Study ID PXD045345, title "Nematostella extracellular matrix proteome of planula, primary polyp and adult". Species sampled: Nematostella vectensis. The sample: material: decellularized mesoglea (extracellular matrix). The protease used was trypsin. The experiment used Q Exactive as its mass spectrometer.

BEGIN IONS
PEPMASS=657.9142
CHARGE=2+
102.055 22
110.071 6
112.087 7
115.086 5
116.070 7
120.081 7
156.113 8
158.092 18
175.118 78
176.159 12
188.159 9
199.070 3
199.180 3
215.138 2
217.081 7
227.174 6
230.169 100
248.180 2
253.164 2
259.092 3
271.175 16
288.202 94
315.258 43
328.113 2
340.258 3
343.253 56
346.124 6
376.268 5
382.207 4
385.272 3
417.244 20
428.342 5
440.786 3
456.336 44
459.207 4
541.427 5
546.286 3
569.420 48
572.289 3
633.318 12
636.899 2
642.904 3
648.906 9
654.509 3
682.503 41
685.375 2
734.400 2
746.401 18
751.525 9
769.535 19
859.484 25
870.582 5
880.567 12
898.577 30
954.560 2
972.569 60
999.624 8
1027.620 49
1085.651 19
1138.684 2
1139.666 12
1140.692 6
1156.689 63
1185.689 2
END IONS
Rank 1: (tmt)-ILLLSEELR
How sure: firm
Also possible: -
Mods: a TMT 6/10/11-plex tag on the N-terminus | Elemental formula: C57[13C]4H108N13[15N]O17 | Share of listed intensity explained: 83% | Source protein: Tropomyosin (NEMVEDRAFT_v1g184098, A7S0C0) | Observed mass: 1313.814 Da
Labelled peaks:
175.118,y1
288.202,y2
417.244,y3
546.286,y4
633.318,y5
746.401,y6
859.484,y7
972.569,y8
343.253,b1
456.336,b2
569.420,b3
682.503,b4
769.535,b5
898.577,b6
1027.620,b7
1140.692,b8
158.092,y1-NH3
271.175,y2-NH3
954.560,y8-H2O
751.525,b5-H2O
880.567,b6-H2O
315.258,a1
428.342,a2
541.427,a3
654.509,a4
870.582,a6
999.624,a7
648.906,precursor-H2O 2+
199.070,internal-SE-H2O
199.180,internal-LL-CO
217.081,internal-SE
227.174,internal-LL
259.092,internal-EE
328.113,internal-SEE-H2O
340.258,internal-LLL
346.124,internal-SEE
459.207,internal-LSEE
102.055,Imm-E
112.087,Imm-R-NH3
230.169,cleaved tag